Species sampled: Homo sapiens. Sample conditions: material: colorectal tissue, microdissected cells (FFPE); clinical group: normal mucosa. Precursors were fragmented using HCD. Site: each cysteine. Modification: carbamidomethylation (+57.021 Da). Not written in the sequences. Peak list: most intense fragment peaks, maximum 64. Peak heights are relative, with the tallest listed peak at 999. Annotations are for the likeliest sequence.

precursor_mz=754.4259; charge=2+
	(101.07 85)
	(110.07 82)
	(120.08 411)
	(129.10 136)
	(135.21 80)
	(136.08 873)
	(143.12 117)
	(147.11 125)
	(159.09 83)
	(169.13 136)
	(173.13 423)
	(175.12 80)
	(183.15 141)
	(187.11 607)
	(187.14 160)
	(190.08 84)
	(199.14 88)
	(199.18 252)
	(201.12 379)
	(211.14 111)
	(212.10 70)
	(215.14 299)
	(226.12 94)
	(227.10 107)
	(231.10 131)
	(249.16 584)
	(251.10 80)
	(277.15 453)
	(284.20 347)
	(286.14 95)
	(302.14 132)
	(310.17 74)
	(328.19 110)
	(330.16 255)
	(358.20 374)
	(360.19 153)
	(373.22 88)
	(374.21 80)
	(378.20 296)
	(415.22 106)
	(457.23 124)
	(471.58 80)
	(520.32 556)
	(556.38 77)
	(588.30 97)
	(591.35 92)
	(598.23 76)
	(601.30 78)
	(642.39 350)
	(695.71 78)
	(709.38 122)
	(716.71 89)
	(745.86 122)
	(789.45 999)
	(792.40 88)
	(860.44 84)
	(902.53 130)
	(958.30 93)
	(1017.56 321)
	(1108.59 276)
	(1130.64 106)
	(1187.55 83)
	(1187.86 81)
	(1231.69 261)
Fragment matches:
y1-H2O+ 129.10
imm. Y 136.08
y1+ 147.11
a2+ 249.16
b2+ 277.15
y2+ 310.17
TLD internal 330.16
b3-H2O+ 360.19
PLY internal 374.21
b3+ 378.20
y4+ 520.32
b5-H2O+ 588.30
y5+ 591.35
y7+ 789.45
y8+ 902.53
y9+ 1017.56
y10+ 1130.64
y11+ 1231.69
Proposed peptide: YLTLDLPTAPLYK
How sure: secure, 99%
Theoretical neutral mass: 1506.8334 Da | Intensity explained: 44% | Bond coverage: 9 of 12 | From protein: Ubiquitin carboxyl-terminal hydrolase 39 (USP39, Q53GS9) | Position in protein: 390-402 | Observed mass: 1506.837 Da | Residues the ladder does not order: Y1-L2, P7-T8, P10-L11